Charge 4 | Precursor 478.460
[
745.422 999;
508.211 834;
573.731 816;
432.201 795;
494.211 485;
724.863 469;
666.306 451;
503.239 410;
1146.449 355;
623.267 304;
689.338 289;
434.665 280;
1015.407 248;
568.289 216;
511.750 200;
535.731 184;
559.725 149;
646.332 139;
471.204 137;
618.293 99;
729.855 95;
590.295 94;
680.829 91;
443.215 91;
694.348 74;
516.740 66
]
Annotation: 432.201 [y3], 503.239 [y4], 666.306 [y5], 434.665 [b7^2], 1015.407 [b8], 508.211 [b8^2], 1146.449 [b9], 573.731 [b9^2], 623.267 [b10^2]
Interpretation: HDDRPC(cam)SFMVYAPC(cam)R
Certainty: fairly high
Mods: carbamidomethylation on C6 and carbamidomethylation on C14
Chemical formula: C80H119N25O24S3
Theoretical neutral mass: 1909.8022 Da
Matched intensity: 54%
Bonds covered: 6 of 14
Neutral mass: 1909.811 Da
Residues whose order the peaks leave open: H1-S7, P13-R15

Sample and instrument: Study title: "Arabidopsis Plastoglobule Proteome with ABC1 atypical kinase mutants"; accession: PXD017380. The biological material was derived from Arabidopsis thaliana. The sample: strain: Col-0; time: 2.5 weeks growth; medium: soil, 16 hour photoperiod. The digest was prepared with trypsin. Run on Q Exactive.